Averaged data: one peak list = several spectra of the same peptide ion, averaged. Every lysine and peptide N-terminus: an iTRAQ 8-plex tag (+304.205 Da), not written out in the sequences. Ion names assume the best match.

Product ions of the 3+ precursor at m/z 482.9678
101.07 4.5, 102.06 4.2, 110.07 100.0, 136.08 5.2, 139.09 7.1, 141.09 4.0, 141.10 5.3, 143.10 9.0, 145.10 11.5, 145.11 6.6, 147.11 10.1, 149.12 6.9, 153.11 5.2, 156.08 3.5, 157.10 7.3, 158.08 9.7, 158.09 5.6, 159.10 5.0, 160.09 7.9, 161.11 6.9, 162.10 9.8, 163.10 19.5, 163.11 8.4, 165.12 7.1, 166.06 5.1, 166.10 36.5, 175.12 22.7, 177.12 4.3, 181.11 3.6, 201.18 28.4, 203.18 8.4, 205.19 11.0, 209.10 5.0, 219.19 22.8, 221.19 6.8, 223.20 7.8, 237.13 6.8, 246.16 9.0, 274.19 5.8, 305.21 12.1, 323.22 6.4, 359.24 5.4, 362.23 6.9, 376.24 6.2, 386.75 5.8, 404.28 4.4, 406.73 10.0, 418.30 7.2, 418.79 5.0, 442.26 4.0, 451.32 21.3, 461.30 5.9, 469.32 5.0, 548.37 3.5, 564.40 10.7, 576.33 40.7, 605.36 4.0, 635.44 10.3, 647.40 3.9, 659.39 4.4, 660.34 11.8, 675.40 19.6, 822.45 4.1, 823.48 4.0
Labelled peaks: 451.32 = y1 +K; 564.40 = y2 +L; 635.44 = y3 +A; 386.75 = y4^2 +H; 362.23 = b1 +G; 461.30 = b2 +V; 576.33 = b3 +D; 675.40 = b4 +V; 406.73 = b5^2 +H; 274.19 = y2-NH3^2; 647.40 = a4; 110.07 = imm H; 305.21 = tag ion
Proposed peptide: GVDVHALK (99%)
Monoisotopic mass: 1445.8816 Da | Share of listed intensity explained: 37% | Cleavages seen: 7 of 7 | Protein match: Quinone-dependent D-lactate dehydrogenase (dld, P06149) | Location: 504-511 | Taxon: Escherichia coli | Residues whose order the peaks leave open: none

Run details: The sample derives from Escherichia coli. Tandem mass spectra were obtained by HCD.